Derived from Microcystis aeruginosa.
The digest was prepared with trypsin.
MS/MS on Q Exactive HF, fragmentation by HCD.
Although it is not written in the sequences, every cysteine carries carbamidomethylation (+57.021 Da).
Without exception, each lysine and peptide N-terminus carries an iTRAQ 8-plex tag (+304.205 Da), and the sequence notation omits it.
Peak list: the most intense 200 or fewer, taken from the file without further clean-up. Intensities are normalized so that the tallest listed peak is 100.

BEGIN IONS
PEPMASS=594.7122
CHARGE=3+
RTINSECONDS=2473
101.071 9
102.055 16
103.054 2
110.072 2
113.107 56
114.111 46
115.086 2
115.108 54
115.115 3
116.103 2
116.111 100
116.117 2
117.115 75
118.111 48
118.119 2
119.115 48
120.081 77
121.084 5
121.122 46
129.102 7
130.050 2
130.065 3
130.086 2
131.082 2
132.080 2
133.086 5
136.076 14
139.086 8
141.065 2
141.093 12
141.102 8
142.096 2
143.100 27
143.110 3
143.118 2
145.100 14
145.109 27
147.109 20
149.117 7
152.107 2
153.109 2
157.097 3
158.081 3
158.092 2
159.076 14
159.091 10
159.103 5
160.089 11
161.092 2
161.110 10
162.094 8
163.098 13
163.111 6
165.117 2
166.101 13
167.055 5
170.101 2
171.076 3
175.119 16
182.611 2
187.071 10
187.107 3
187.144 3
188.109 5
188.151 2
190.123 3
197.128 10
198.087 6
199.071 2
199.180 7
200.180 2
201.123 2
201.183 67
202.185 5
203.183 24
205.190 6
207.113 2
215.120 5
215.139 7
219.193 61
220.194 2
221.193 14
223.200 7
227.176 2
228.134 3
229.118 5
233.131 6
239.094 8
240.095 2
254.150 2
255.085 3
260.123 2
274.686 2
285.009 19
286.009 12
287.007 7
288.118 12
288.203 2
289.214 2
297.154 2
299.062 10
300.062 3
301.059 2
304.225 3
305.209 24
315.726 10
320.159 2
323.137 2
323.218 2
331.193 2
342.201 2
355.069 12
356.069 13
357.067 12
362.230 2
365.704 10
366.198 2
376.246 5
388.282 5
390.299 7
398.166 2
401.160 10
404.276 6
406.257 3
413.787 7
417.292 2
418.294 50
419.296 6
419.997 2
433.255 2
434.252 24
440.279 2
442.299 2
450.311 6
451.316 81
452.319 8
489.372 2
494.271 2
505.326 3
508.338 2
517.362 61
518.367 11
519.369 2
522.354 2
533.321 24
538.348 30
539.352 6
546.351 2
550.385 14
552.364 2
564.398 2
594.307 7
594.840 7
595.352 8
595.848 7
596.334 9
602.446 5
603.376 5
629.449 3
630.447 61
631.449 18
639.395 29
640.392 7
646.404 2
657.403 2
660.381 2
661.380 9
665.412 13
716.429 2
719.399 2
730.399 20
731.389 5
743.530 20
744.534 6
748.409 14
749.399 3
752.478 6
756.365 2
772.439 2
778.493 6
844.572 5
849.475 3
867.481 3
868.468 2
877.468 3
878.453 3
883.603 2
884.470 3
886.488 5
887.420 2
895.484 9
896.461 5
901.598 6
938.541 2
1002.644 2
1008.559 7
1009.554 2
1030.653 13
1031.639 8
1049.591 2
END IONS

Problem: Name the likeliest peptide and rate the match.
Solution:
* LVLITGEITSK (very high)

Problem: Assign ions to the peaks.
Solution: 451.316 y1, 538.348 y2, 639.395 y3, 752.478 y4, 938.541 y6, 418.294 b1, 517.362 b2, 630.447 b3, 743.530 b4, 844.572 b5, 901.598 b6, 390.299 a1, 489.372 a2, 602.446 a3, 288.118 internal TGE, 102.055 immonium E, 305.209 tag ion, 113.107 reporter, 114.111 reporter, 115.108 reporter, 115.115 reporter, 116.103 reporter, 116.111 reporter, 116.117 reporter, 117.115 reporter, 118.111 reporter, 118.119 reporter, 119.115 reporter, 121.122 reporter, 419.296 b1 13C, 452.319 y1 13C, 518.367 b2 13C, 519.369 b2 13C2, 539.352 y2 13C, 631.449 b3 13C, 744.534 b4 13C

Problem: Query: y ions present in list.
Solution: y1, y2, y3, y4 and y6.

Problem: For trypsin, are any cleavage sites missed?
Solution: Count: 0.